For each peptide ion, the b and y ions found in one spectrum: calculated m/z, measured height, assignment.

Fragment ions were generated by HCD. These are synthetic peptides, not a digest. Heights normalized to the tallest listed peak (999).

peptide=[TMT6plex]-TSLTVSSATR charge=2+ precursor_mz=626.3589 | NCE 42
175.119 [999] y1
276.167 [120] y2
331.218 [340] b1
347.204 [90] y3
418.250 [330] b2
434.236 [90] y4
521.268 [130] y5
531.334 [310] b3
620.336 [90] y6
632.382 [500] b4
721.384 [110] y7
731.450 [150] b5
818.482 [110] b6
834.468 [70] y8
905.514 [70] b7
921.500 [160] y9
976.551 [30] b8

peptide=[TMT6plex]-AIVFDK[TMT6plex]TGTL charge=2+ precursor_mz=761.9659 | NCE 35
301.207 [806] b1
414.291 [999] b2
513.360 [580] b3
566.860 [290] b6++
617.384 [290] b7++
645.895 [290] b8++
660.428 [290] b4
696.419 [483] b9++
748.477 [870] y5
775.455 [677] b5
863.504 [258] y6
1010.572 [451] y7
1109.640 [419] y8
1222.724 [226] y9

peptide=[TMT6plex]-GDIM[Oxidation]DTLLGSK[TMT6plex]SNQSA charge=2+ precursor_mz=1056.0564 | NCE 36
287.192 [98] b1
402.219 [999] b2
515.303 [294] b3
662.338 [59] b4
777.365 [235] b5
803.450 [59] b11++
846.966 [39] b12++
863.478 [215] y6
878.413 [78] b6
903.987 [59] b13++
912.964 [39] y15++
950.510 [157] y7
968.017 [78] b14++
991.497 [176] b7
1007.532 [627] y8
1011.533 [39] b15++
1104.581 [118] b8
1120.616 [313] y9
1161.602 [39] b9
1233.700 [176] y10
1248.634 [20] b10
1334.748 [372] y11
1449.775 [98] y12

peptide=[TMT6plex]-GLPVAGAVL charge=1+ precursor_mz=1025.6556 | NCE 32
231.170 [10] y2
287.192 [230] b1
400.276 [999] b2
430.266 [20] y5
497.328 [130] b3
596.397 [480] b4
626.387 [170] y7
667.434 [380] b5
724.456 [290] b6
739.471 [20] y8
795.493 [509] b7
894.561 [290] b8

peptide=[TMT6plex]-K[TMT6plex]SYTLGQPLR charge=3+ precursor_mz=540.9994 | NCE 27
175.119 [450] y1
294.218 [110] b1++
337.734 [70] b2++
385.256 [70] y3
419.265 [200] b3++
469.789 [230] b4++
513.314 [20] y4
526.331 [490] b5++
554.842 [170] b6++
570.336 [130] y5
618.871 [999] b7++
667.398 [70] b8++
683.420 [90] y6
723.940 [360] b9++
784.468 [110] y7
947.531 [40] y8
1034.563 [60] y9

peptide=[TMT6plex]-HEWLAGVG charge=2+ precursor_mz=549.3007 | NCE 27
175.108 [70] y2
232.129 [30] y3
303.166 [40] y4
367.229 [20] b1
398.221 [270] b4++
433.740 [230] b5++
462.250 [999] b6++
496.272 [50] b2
511.785 [80] b7++
682.351 [140] b3
795.435 [140] b4
866.472 [130] b5
923.494 [290] b6

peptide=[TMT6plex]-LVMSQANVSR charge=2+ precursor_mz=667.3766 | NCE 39
175.119 [629] y1
262.151 [130] y2
343.254 [999] b1
361.219 [70] y3
442.323 [609] b2
475.262 [70] y4
546.299 [110] y5
573.363 [380] b3
660.395 [200] b4
674.358 [70] y6
761.390 [190] y7
788.454 [230] b5
859.491 [200] b6
892.431 [330] y8
973.534 [260] b7
991.499 [450] y9
1072.602 [50] b8
1159.634 [100] b9

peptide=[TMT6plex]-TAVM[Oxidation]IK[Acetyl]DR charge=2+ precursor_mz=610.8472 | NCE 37
175.119 [999] y1
290.146 [70] y2
331.218 [320] b1
402.255 [360] b2
460.251 [80] y3
501.323 [490] b3
573.336 [150] y4
648.359 [160] b4
761.443 [70] b5
819.439 [20] y6
890.476 [60] y7
1046.575 [80] b7

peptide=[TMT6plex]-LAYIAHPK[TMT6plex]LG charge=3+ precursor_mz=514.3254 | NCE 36
189.123 [70] y2
322.221 [220] y4++
343.254 [70] b1
390.750 [120] y5++
414.291 [170] b2
426.269 [10] y6++
449.771 [130] b6++
546.381 [150] y3
577.355 [400] b3
599.861 [20] y9++
643.434 [999] y4
690.439 [360] b4
733.468 [30] b9++
761.476 [619] b5
780.493 [30] y5
851.530 [20] y6
898.535 [30] b6

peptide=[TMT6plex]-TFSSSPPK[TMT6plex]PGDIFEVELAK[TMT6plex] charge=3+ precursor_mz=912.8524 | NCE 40
331.218 [779] b1
376.276 [949] y1
447.313 [789] y2
478.286 [460] b2
560.397 [569] y3
565.318 [539] b3
645.877 [599] b8++
646.869 [70] y9++
652.350 [679] b4
689.440 [480] y4
722.914 [50] b10++
739.382 [999] b5
780.427 [899] b11++
788.508 [370] y5
836.969 [100] b12++
902.535 [40] y12++
910.503 [110] b13++
917.551 [270] y6
951.061 [80] y13++
975.025 [200] b14++
999.587 [190] y14++
1024.559 [50] b15++
1064.619 [260] y7
1089.080 [90] b16++
1177.703 [310] y8
1203.670 [40] y18++
1349.751 [80] y10
1446.804 [549] y11
1901.115 [40] y13
1998.168 [40] y14

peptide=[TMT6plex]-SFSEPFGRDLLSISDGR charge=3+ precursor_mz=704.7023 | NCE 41
175.119 [120] y1
232.140 [999] y2
317.202 [110] b1
347.167 [30] y3
434.199 [50] y4
464.271 [90] b2
547.283 [40] y5
551.303 [140] b3
569.298 [30] b8++
594.820 [10] y11++
626.812 [120] b9++
634.315 [150] y6
680.345 [390] b4
683.354 [50] b10++
716.881 [150] y13++
739.896 [50] b11++
747.400 [80] y7
777.398 [20] b5
783.412 [80] b12++
824.918 [20] y15++
860.484 [100] y8
883.470 [20] b14++
898.452 [20] y16++
924.466 [40] b6
940.983 [70] b15++
969.494 [30] b16++
975.511 [60] y9
981.488 [20] b7

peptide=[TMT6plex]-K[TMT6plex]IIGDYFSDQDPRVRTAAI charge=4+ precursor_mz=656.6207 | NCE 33
203.139 [10] y2
294.218 [10] b1++
350.760 [20] b2++
407.302 [20] b3++
442.277 [999] y8++
493.326 [80] b5++
563.820 [50] y10++
574.858 [30] b6++
587.428 [20] b1
648.392 [30] b7++
691.908 [10] b8++
749.421 [100] b9++
750.420 [30] b15+++
870.964 [310] b11++

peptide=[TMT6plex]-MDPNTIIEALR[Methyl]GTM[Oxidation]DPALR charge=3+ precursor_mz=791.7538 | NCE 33
175.119 [80] y1
361.211 [40] b1
456.293 [999] y4
476.238 [290] b2
615.835 [30] y11++
749.418 [20] b11++
788.381 [30] b5
876.424 [30] y8
900.985 [10] y16++
901.465 [30] b6
949.512 [120] y17++
959.484 [480] b15++
1043.529 [20] b17++
1100.071 [20] b18++
1143.592 [20] b8

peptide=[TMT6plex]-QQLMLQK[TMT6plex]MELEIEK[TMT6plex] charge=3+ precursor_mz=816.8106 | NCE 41
358.229 [529] b1
376.276 [999] y1
486.287 [629] b2
505.318 [300] y2
599.371 [480] b3
618.402 [290] y3
664.910 [150] b7++
730.412 [529] b4
739.439 [70] y8++
747.445 [200] y4
794.951 [220] b9++
803.468 [30] y9++
843.496 [240] b5
851.493 [100] b10++
860.010 [30] y10++
860.529 [250] y5
916.015 [130] b11++
925.530 [60] y11++
971.555 [230] b6
972.557 [120] b12++
982.072 [30] y12++
989.572 [170] y6
1037.078 [40] b13++
1046.102 [20] y13++
1120.612 [130] y7
1477.870 [150] y8